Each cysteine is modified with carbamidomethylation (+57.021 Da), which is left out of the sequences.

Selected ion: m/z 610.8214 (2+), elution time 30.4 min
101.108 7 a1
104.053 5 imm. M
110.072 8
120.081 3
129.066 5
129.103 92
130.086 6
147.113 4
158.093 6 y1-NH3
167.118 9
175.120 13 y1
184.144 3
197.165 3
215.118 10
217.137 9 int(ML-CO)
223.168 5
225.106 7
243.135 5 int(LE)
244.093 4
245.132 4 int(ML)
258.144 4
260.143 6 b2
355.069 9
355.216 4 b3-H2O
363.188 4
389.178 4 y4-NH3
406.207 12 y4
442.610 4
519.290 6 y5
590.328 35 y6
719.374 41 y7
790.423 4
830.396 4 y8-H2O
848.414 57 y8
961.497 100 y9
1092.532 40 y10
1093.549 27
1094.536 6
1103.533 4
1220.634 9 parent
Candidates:
- KMLEEAISSGR - 0.99
Formula: C50H89N15O18S
Share of listed intensity explained: 62%
Backbone bonds with an ion: 8 of 10
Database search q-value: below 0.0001
From protein: thymidine phosphorylase (FUT82_12420, A0AAE6IV10)
Residues: 294-304
Stretches of unproven order: S8-G10

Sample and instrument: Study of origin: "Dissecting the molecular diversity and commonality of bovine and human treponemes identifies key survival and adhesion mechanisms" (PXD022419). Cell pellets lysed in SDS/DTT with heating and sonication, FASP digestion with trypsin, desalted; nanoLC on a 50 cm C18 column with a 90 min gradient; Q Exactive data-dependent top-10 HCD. Sample details: material: cell pellet. Digestion of the proteins employed trypsin. The instrument used was Q Exactive.